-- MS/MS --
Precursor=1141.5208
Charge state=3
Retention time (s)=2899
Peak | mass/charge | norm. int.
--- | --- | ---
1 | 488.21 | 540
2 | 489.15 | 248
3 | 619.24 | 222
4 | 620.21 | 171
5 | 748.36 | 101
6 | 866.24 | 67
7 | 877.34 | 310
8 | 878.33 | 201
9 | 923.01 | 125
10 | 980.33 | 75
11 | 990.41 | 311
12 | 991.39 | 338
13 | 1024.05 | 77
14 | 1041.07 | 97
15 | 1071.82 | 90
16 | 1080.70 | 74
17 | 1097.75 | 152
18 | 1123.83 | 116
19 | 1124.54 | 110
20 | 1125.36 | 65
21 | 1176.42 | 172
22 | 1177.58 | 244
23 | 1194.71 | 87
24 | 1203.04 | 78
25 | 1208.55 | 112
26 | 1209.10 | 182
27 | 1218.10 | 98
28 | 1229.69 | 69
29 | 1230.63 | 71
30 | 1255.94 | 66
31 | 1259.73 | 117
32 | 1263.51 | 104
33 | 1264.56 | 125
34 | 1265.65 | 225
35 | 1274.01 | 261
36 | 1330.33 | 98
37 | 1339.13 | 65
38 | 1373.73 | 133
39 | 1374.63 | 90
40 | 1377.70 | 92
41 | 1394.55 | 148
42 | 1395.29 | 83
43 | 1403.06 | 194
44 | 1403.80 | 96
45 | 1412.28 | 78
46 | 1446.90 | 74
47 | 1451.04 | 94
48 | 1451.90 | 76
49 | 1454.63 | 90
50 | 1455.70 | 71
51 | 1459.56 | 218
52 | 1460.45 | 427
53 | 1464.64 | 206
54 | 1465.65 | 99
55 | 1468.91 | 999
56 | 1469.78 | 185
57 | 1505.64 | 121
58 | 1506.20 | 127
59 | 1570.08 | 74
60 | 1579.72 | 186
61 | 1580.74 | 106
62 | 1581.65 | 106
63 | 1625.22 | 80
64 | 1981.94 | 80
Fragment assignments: {"y4": 488.21, "y5": 619.24, "y6": 748.36, "b16^2+": 866.24, "y7": 877.34, "y7 isotope": 878.33, "b18^2+": 980.33, "y8": 990.41, "b20^2+": 1080.70, "y18^2+": 1097.75, "b21^2+": 1123.83, "y9": 1176.42, "y20^2+": 1194.71, "b12": 1229.69, "y10": 1263.51, "b23-H2O^2+": 1264.56, "b23^2+": 1274.01, "y11": 1377.70, "b25^2+": 1403.06, "b14 or y24^2+": 1454.63, "b26-NH3^2+ or b26-H2O^2+": 1459.56, "y12": 1464.64, "y12 isotope": 1465.65, "y25^2+": 1505.64, "y13": 1579.72, "y13 isotope": 1580.74}
Possible peptides: {"GLDGATYDLEGHPQYLLDSNSWIEEMPSER": 0.99}
Mods: none
Formula: C149H220N38O53S
Calculated monoisotopic mass: 3421.5409 Da
Matched intensity: 43%
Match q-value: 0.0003
Measured neutral mass: 3421.541 Da
Peptide ends: one end was not made by the enzyme

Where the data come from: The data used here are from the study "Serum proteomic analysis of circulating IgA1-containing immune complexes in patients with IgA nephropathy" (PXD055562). Source organism: Homo sapiens. The sample: material: blood serum; extract: monomeric IgA1 fraction. Proteolysis: trypsin. Instrument: LTQ Orbitrap Velos. Fragment masses are of low resolution, good to about 0.5 m/z.